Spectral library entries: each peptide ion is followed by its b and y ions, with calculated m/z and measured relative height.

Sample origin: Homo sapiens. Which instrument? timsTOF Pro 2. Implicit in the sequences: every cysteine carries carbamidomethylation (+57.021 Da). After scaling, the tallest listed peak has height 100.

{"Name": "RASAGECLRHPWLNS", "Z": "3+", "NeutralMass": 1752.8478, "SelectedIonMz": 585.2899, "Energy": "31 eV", "mz": [333.177, 377.188, 443.236, 455.238, 501.251, 569.780, 572.279, 616.309, 618.307, 656.317, 711.346, 753.368, 767.888, 799.381, 824.910, 845.393, 909.469, 1001.495, 1022.553, 1182.584], "relInt": [6.8, 34.3, 18.3, 43.5, 29.9, 100.0, 50.9, 53.9, 38.8, 38.5, 55.9, 33.7, 60.1, 26.9, 28.4, 18.3, 24.3, 28.4, 15.1, 15.7], "ion": ["y_3", "y_6^2", "b_5", "y_7^2", "b_9^2", "b_10^2", "b_6", "y_5", "b_11^2", "y_10^2", "b_12^2", "y_6", "b_13^2", "y_14^2", "b_14^2", "b_8", "y_7", "b_9", "y_8", "y_9"]}

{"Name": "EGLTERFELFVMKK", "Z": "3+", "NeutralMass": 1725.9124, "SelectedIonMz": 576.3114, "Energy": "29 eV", "mz": [275.208, 300.155, 383.238, 406.248, 505.317, 521.294, 599.344, 652.385, 661.343, 663.866, 714.389, 765.469, 770.931, 790.911, 799.442, 894.512, 1075.542, 1321.679], "relInt": [39.1, 22.2, 72.9, 67.1, 31.3, 39.9, 92.2, 53.1, 44.4, 100.0, 73.7, 23.9, 40.3, 44.4, 82.3, 56.4, 29.2, 29.2], "ion": ["y_2", "b_3", "y_6^2", "y_3", "y_4", "y_8^2", "y_9^2", "y_5", "b_11^2", "y_10^2", "y_11^2", "y_6", "y_12^2", "b_13^2", "y_13^2", "y_7", "b_9", "b_11"]}

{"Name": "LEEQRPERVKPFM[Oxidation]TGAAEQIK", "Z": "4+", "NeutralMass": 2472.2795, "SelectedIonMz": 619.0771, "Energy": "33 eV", "mz": [260.197, 358.701, 372.177, 388.255, 517.298, 519.770, 556.276, 588.335, 633.352, 659.372, 716.394, 718.384, 753.389, 755.412, 817.441, 828.930, 882.432, 943.483, 964.477, 979.002, 1043.523, 1107.552, 1111.545], "relInt": [34.0, 89.3, 50.0, 87.4, 28.1, 75.7, 62.2, 53.9, 70.8, 82.5, 54.3, 100.0, 36.9, 53.9, 40.8, 41.7, 43.2, 45.6, 4.9, 40.8, 27.7, 15.5, 21.9], "ion": ["y_2", "y_7^2", "b_3", "y_3", "y_4", "b_8^2", "y_10^2", "y_5", "b_10^2", "y_6", "y_7", "y_13^2", "b_6", "b_12^2", "y_8", "b_13^2", "b_7", "b_16^2", "y_9", "b_17^2", "b_18^2", "b_19^2", "y_10"]}

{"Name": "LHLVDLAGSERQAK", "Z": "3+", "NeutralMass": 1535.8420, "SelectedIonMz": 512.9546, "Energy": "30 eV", "mz": [218.150, 251.150, 346.208, 346.211, 359.696, 364.234, 388.206, 423.725, 463.303, 480.267, 502.310, 537.781, 578.330, 587.315, 631.352, 643.857, 691.414, 712.386, 718.384, 775.406, 819.472, 846.443, 906.504, 959.527, 1074.554, 1173.622, 1286.706], "relInt": [40.9, 100.0, 24.1, 34.0, 58.4, 24.4, 54.3, 71.1, 36.2, 50.1, 32.4, 35.9, 32.4, 38.7, 36.2, 78.4, 26.3, 35.5, 24.8, 47.9, 12.7, 79.1, 16.8, 31.1, 40.0, 29.5, 19.0], "ion": ["y_2", "b_2", "y_3", "b_6^2", "y_6^2", "b_3", "y_7^2", "y_8^2", "b_4", "y_9^2", "y_4", "y_10^2", "b_5", "y_11^2", "y_5", "y_12^2", "b_6", "y_13^2", "y_6", "y_7", "b_8", "y_8", "b_9", "y_9", "y_10", "y_11", "y_12"]}

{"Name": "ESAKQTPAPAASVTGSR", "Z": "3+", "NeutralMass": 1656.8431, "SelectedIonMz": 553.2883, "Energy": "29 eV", "mz": [217.082, 288.119, 491.254, 570.288, 621.826, 677.358, 685.873, 698.857, 721.392, 742.373, 748.395], "relInt": [26.0, 13.3, 16.7, 20.7, 19.0, 23.6, 56.8, 25.1, 100.0, 11.2, 24.0], "ion": ["b_2", "b_3", "b_10^2", "b_12^2", "y_13^2", "y_7", "y_14^2", "b_15^2", "y_15^2", "b_7", "y_8"]}

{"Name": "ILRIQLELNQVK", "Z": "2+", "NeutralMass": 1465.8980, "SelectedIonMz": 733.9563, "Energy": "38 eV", "mz": [383.277, 488.283, 496.361, 601.367, 624.419, 730.409, 737.503, 866.546, 979.630, 1084.636, 1093.673, 1221.731, 1240.737, 1320.800], "relInt": [88.9, 96.5, 45.8, 56.9, 57.6, 37.5, 59.0, 100.0, 66.0, 83.3, 45.8, 36.1, 38.2, 83.3], "ion": ["b_3", "y_4", "b_4", "y_5", "b_5", "y_6", "b_6", "b_7", "b_8", "y_9", "b_9", "b_10", "y_10", "b_11"]}

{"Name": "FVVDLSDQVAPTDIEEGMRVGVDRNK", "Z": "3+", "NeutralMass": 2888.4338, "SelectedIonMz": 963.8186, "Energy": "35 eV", "mz": [346.213, 574.324, 661.356, 776.383, 904.441, 908.455, 943.973, 1003.509, 1057.537, 1074.547, 1074.584, 1158.566, 1272.622, 1322.156], "relInt": [70.6, 55.0, 69.4, 49.4, 60.6, 100.0, 66.3, 23.8, 28.8, 32.5, 58.1, 42.5, 34.4, 63.1], "ion": ["b_3", "b_5", "b_6", "b_7", "b_8", "y_16^2", "y_17^2", "b_9", "y_19^2", "b_10", "y_9", "y_21^2", "y_23^2", "y_24^2"]}

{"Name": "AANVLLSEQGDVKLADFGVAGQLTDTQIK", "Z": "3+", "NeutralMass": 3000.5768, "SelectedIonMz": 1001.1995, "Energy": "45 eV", "mz": [257.124, 260.197, 356.193, 388.255, 469.277, 489.303, 502.275, 582.361, 587.327, 604.330, 669.393, 689.372, 705.378, 798.436, 812.931, 818.462, 838.946, 902.994, 914.976, 926.494, 946.520, 964.510, 1003.542, 1038.552, 1074.579, 1092.568, 1102.582, 1167.103, 1173.647, 1197.611, 1210.619, 1230.669, 1267.161, 1323.703, 1325.706, 1373.237, 1377.737, 1492.764, 1563.801], "relInt": [21.9, 59.6, 37.7, 51.9, 78.1, 15.8, 49.2, 30.1, 69.9, 37.2, 55.8, 28.4, 11.5, 35.5, 68.3, 27.9, 67.8, 56.8, 52.4, 30.6, 39.4, 64.5, 71.0, 12.6, 44.3, 44.8, 100.0, 47.0, 29.5, 51.9, 46.5, 34.4, 45.4, 56.8, 6.6, 62.3, 35.5, 31.7, 49.7], "ion": ["b_3", "y_2", "b_4", "y_3", "b_5", "y_4", "y_9^2", "b_6", "y_11^2", "y_5", "b_7", "y_13^2", "y_6", "b_8", "b_16^2", "y_7", "y_16^2", "y_17^2", "b_18^2", "b_9", "y_8", "b_19^2", "y_9", "y_20^2", "y_10", "b_22^2", "y_21^2", "y_22^2", "y_11", "b_12", "y_23^2", "y_12", "y_24^2", "y_25^2", "b_13", "y_26^2", "y_13", "y_14", "y_15"]}

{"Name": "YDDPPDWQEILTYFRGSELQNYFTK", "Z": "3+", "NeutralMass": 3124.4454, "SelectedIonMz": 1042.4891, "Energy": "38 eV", "mz": [279.098, 394.124, 491.177, 558.292, 588.230, 703.257, 745.375, 800.394, 877.431, 889.336, 913.478, 933.973, 970.447, 990.515, 1042.473, 1055.036, 1119.066, 1146.438, 1163.537, 1212.105, 1259.521, 1269.619, 1318.145, 1366.671, 1424.185, 1473.653, 1481.698, 1490.177], "relInt": [62.3, 75.4, 67.4, 76.0, 62.8, 58.3, 80.0, 13.1, 50.3, 51.4, 5.1, 49.7, 5.1, 62.8, 52.0, 53.1, 79.4, 12.6, 39.4, 100.0, 28.6, 33.2, 39.4, 88.0, 45.7, 33.2, 5.1, 12.6], "ion": ["b_2", "b_3", "b_4", "y_4", "b_5", "b_6", "y_12^2", "y_6", "y_14^2", "b_7", "y_7", "y_15^2", "b_15^2", "y_16^2", "b_17^2", "y_17^2", "y_18^2", "b_9", "b_19^2", "y_19^2", "b_10", "y_20^2", "y_21^2", "y_22^2", "y_23^2", "b_12", "y_24^2", "b_24^2"]}